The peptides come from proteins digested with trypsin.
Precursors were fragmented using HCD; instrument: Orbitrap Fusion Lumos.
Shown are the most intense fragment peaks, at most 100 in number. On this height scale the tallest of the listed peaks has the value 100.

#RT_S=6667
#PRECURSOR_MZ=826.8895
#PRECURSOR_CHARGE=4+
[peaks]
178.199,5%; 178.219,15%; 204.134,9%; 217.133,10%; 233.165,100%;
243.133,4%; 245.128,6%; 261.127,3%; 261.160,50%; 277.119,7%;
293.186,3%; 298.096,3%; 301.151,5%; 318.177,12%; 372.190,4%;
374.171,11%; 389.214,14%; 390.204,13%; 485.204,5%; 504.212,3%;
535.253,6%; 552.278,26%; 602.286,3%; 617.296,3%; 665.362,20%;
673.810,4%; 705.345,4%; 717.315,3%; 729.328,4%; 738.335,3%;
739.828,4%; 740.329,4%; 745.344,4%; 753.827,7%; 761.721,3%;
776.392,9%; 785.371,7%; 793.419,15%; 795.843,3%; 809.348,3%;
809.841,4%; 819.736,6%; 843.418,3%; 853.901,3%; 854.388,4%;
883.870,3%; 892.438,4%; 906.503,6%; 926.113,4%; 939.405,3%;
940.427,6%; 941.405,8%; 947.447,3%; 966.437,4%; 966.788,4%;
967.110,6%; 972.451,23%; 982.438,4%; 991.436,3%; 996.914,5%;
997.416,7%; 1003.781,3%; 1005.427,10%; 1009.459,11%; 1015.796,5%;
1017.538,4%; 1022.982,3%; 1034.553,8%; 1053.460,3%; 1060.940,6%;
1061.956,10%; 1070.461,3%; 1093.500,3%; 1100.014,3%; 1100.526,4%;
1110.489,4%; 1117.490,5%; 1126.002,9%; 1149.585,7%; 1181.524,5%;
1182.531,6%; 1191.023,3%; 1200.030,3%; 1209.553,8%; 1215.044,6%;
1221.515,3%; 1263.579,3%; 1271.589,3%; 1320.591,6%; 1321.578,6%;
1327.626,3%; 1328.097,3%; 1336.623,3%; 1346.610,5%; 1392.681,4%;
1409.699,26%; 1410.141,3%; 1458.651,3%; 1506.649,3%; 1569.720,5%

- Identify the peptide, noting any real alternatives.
  FLEPFEIDDHQQVHC[Carbamidomethyl]PYDQLQIYANGK
Reliability: 0.99
Lower-ranked matches: n/a

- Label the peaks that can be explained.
  y2: 204.134
internal PF-CO: 217.133
a2: 233.165
internal LE: 243.133
internal PF: 245.128
b2: 261.160
internal FE: 277.119
internal HC[Carbamidomethyl]: 298.096
y3-NH3: 301.151
y3: 318.177
b3-H2O: 372.190
internal EPF: 374.171
y4: 389.214
b3: 390.204
internal PYDQ: 504.212
y5-NH3: 535.253
y5: 552.278
internal PYDQL: 617.296
y6: 665.362
y7-NH3: 776.392
y13++: 785.371
y7: 793.419
y14++: 853.901
y8: 906.503
b15-H2O++: 939.405
y24+++: 972.451
y9-NH3: 1017.538
y17-NH3++: 1022.982
y9: 1034.553
y18++: 1100.014
y10: 1149.585
b19-H2O++: 1191.023
b19++: 1200.030
y20++: 1215.044
y21++: 1271.589
b21++: 1320.591
y12-NH3: 1392.681
y12: 1409.699
b23++: 1458.651
y13: 1569.720

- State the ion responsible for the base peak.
  The signal at m/z 233.165 corresponds to a2, namely the first 2 residues (FL), charge 1+, minus CO.

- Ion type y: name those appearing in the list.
  y2, y3, y4, y5, y6, y7, y8, y9, y10, y12, y13, y14, y18, y20, y21 and y24.

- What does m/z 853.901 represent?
  The ion y14++ gives the peak at m/z 853.901; it corresponds to the last 14 residues (HCPYDQLQIYANGK), charge 2+.

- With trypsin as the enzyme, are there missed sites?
  None present.